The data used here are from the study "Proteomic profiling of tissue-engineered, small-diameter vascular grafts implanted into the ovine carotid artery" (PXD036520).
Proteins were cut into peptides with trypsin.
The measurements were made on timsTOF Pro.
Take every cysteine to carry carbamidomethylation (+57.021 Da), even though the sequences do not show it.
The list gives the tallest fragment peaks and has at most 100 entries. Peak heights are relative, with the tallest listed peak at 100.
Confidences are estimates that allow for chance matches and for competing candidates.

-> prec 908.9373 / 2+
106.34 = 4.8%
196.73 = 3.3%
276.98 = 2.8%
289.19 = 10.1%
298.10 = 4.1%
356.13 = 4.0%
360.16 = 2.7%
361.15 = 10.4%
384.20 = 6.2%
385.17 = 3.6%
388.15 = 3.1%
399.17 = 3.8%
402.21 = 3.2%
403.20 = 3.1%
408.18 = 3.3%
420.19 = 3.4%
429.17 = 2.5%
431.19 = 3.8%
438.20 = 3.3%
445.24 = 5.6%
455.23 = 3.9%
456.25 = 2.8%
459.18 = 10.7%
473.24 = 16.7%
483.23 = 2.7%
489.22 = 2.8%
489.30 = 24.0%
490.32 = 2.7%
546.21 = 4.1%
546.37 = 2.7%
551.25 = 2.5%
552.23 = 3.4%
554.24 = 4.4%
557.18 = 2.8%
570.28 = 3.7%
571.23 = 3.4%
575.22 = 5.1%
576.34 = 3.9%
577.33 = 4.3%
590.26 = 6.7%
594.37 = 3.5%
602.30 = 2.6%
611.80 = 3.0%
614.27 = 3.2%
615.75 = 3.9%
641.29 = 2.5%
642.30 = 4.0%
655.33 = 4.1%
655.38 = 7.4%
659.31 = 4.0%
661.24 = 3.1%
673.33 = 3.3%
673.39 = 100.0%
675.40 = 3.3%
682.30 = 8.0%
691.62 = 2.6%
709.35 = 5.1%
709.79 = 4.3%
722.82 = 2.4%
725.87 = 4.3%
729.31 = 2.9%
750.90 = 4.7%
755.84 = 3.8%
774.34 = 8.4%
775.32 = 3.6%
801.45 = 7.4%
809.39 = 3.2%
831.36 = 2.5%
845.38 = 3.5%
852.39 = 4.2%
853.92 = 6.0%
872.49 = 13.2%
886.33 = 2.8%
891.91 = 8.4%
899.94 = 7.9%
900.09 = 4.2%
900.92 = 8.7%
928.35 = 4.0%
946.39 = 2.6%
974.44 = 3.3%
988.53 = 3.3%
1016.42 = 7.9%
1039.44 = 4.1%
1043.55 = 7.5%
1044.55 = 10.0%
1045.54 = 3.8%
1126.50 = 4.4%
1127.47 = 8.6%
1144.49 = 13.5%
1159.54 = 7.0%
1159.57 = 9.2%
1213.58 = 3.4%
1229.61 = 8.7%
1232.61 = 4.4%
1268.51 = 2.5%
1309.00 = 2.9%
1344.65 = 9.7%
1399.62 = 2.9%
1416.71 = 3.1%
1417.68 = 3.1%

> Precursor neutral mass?
1815.860 Da, found by subtracting 1.00728 from the m/z and multiplying the difference by 2.

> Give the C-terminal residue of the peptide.
Lysine, i.e. K.

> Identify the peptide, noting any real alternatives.
1. LSSNADAN[Deamidated]GNAQPSSLAAK (very strong)

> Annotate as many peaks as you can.
289.19 y3 +AAK | 489.30 y5 +SL | 576.34 y6 +S | 673.39 y7 +P | 801.45 y8 +Q | 872.49 y9 +A | 1043.55 y11 +GN | 1229.61 y13 +AN[Deamidated] | 1344.65 y14 +D | 852.39 y18++ | 473.24 b5 | 659.31 b7 +DA | 774.34 b8 +N[Deamidated] | 831.36 b9 +G | 1016.42 b11 +NA | 1144.49 b12 +Q | 655.38 y7-H2O | 385.17 b4-NH3 | 455.23 b5-H2O | 571.23 b6-NH3 | 641.29 b7-H2O | 928.35 b10-NH3 | 1126.50 b12-H2O | 1127.47 b12-NH3 | 445.24 a5 | 899.94 precursor-H2O++

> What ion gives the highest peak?
The ion y7 gives the peak at m/z 673.39; it corresponds to the last 7 residues (PSSLAAK), charge 1+.

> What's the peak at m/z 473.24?
Peak at m/z 473.24, assigned b5: the first 5 residues (LSSNA), charge 1+.